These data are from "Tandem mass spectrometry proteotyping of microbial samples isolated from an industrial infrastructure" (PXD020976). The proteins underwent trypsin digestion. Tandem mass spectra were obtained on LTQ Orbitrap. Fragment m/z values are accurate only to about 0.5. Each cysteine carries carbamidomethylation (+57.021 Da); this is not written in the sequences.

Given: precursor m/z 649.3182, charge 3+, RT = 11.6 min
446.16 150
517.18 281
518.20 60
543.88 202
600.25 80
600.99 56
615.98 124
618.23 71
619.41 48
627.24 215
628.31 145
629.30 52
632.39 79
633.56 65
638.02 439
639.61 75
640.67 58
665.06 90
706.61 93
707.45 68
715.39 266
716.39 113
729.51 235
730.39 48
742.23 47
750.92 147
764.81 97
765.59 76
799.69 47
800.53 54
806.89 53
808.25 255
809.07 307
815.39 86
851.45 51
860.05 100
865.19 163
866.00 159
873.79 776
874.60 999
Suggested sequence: AQMSAEEIKQNAQAEAAR
Confidence: 0.95
Competing matches: nothing close
Elemental formula: C78H132N26O30S
Monoisotopic mass: 1944.9323 Da
Precursor mass error: +0.2 ppm
Matched intensity: 47%
Backbone bonds with an ion: 10 of 17
From protein: ATP synthase subunit b (atpF, A0A1C0XHN7)
Ions assigned:
446.16 150 y4
517.18 281 y5
518.20 60 y5 M+1
543.88 202 y10^2
600.25 80 ?
600.99 56 ?
615.98 124 b11^2
618.23 71 b6
619.41 48 ?
627.24 215 y6-H2O
628.31 145 ?
629.30 52 ?
632.39 79 ?
633.56 65 ?
638.02 439 ?
639.61 75 ?
640.67 58 ?
665.06 90 y12^2
706.61 93 ?
707.45 68 ?
715.39 266 b13^2
716.39 113 ?
729.51 235 y13^2
730.39 48 ?
742.23 47 ?
750.92 147 b14^2
764.81 97 y14^2
765.59 76 ?
799.69 47 ?
800.53 54 ?
806.89 53 ?
808.25 255 y15^2
809.07 307 ?
815.39 86 b15^2
851.45 51 ?
860.05 100 ?
865.19 163 ?
866.00 159 ?
873.79 776 y16^2
874.60 999 ?